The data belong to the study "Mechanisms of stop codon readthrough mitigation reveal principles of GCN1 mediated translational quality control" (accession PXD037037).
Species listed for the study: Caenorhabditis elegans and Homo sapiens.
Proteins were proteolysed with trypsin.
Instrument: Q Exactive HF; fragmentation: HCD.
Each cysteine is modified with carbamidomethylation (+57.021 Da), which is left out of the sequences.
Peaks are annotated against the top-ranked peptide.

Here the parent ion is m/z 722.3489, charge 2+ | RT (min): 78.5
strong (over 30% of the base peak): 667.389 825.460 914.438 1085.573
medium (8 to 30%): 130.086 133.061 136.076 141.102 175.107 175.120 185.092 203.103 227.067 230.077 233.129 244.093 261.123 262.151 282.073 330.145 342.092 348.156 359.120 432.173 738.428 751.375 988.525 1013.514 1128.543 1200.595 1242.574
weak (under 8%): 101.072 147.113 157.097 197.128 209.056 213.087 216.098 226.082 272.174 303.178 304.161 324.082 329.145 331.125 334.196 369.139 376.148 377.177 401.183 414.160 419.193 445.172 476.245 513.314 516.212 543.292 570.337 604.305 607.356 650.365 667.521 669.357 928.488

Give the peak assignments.
175.120 y1 +R
303.178 y3 +GA
513.314 y5 +PL
570.337 y6 +G
667.389 y7 +P
334.196 y7++
738.428 y8 +A
825.460 y9 +S
988.525 y10 +Y
1085.573 y11 +P
543.292 y11++
1200.595 y12 +D
244.093 b2 +DQ
359.120 b3 +D
650.365 y7-NH3
226.082 b2-H2O
227.067 b2-NH3
342.092 b3-NH3
216.098 a2
331.125 a3
185.092 internal DP-CO
213.087 internal DP
233.129 internal PY-CO
261.123 internal PY
330.145 internal PYS-H2O
348.156 internal PYS
376.148 internal DPY
419.193 internal PYSA
101.072 immonium Q
136.076 immonium Y

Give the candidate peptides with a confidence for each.
1. DQDPYSAPGPLGAR (confident)
Likely also present: TTNDVYFQVDSR, 2+, precursor 722.84. Ions: b2 203.103, y2 262.151, y3 377.177, b4 432.173, y4 476.245, y5 604.305, y6 751.375, y7 914.438, y10 1242.574